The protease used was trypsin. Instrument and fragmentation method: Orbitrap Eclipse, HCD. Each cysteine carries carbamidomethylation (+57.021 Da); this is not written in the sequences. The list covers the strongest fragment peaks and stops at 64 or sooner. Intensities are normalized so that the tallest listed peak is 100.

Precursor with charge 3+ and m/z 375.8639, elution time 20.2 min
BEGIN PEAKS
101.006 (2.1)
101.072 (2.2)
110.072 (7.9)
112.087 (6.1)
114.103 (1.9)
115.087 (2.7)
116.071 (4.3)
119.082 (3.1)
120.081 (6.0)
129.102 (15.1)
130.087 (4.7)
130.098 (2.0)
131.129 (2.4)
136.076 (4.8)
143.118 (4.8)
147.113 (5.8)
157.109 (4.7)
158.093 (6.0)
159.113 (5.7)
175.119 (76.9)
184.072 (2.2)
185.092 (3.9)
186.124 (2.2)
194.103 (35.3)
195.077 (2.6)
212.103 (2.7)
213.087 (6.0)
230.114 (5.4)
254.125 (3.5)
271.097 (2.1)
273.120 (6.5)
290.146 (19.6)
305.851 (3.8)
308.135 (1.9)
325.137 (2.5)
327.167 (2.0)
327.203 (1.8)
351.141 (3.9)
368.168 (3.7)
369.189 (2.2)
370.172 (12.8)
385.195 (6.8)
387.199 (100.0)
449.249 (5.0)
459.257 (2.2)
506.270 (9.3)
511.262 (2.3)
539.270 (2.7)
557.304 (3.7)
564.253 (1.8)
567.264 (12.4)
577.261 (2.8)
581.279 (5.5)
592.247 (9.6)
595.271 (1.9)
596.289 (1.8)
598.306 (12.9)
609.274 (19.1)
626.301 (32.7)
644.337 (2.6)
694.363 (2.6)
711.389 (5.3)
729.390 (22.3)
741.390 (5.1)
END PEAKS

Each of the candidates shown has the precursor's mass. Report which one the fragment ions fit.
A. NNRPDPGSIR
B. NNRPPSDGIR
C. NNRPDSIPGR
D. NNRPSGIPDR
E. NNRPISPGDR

Option D.

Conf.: firm, 99%
Peak assignments: y(3) at 387.199; y(1) at 175.119; y(3)^2+ at 194.103; b(6) at 626.301; y(2) at 290.146; b(6)-NH3 at 609.274; a(6) at 598.306; y(3)-NH3 at 370.172; y(9)^2+ at 506.270; b(3) at 385.195; y(2)-NH3 at 273.120; immonium R-NH3 at 112.087; int(PD) at 213.087; y(1)-NH3 at 158.093; y(7) at 741.390; y(8)^2+ at 449.249; y(1)-H2O at 157.109; int(PS) at 185.092; b(3)-NH3 at 368.168; y(5) at 557.304; y(6) at 644.337; y(3)-H2O at 369.189